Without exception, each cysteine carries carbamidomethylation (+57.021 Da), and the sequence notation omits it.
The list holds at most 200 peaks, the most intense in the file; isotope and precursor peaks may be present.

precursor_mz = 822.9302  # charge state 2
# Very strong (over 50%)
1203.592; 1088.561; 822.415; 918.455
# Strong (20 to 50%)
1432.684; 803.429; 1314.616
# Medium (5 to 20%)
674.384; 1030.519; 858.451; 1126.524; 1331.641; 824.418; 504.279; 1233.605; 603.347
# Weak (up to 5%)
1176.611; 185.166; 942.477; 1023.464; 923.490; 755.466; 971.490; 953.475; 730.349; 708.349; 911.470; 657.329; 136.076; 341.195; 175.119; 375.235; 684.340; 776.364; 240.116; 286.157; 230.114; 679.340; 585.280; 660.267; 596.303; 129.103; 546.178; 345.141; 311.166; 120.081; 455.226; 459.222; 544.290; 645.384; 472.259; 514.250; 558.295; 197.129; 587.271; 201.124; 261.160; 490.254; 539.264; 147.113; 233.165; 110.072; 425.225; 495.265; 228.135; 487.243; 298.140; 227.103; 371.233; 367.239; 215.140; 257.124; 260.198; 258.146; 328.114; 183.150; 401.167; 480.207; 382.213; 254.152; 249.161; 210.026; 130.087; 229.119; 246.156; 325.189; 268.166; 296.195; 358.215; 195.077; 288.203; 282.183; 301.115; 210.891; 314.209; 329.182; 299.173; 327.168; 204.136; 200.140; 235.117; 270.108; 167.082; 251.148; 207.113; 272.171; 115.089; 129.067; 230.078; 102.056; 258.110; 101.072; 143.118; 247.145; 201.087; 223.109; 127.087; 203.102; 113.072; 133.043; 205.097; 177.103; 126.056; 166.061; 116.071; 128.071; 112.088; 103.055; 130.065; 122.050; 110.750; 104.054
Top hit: VLTQDGLDEAVESLR (99%)
Modified residues: none
Molecular formula: C69H117N19O27
Theoretical neutral mass: 1643.8366 Da
Bonds covered: 12 of 14
Source protein: Signal peptidase (BN1205_031760, B9QND8)
Location: 261-275
Taxon: Toxoplasma gondii
Order taken from the database: V1-L2, G6-L7
Explained peaks: Imm-Q 101.07 | Imm-E 102.06 | Imm-R-NH3 112.09 | y1 175.12 | a2 185.17 | internal-LT-H2O 197.13 | internal-EA 201.09 | internal-SL 201.12 | internal-LT 215.14 | internal-LD 229.12 | internal-TQ 230.11 | y2 288.20 | b3-H2O 296.20 | internal-QDG 301.12 | b3 314.21 | internal-TQD 345.14 | y3 375.24 | internal-DGLD 401.17 | y4 504.28 | b6-H2O 596.30 | y5 603.35 | y6 674.38 | y7 803.43 | y8 918.46 | y10 1088.56 | y11 1203.59 | y12-NH3 1314.62 | y12 1331.64 | y13 1432.68

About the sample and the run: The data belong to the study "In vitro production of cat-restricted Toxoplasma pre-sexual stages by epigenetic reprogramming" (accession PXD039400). The study covers Homo sapiens and Toxoplasma gondii RH. Sample conditions: strain: RH AP2XII-1 mAID / AP2XI-2 mAID; material: infected human foreskin fibroblast cells; genotype: AP2XII-1 and AP2XI-2 conditional double knockdown (auxin-inducible degron); treatment: indole-3-acetic acid (AP2 depletion); time: 48 h; medium: DMEM with 10% fetal bovine serum. Cleaved with trypsin. Run on Q Exactive HF.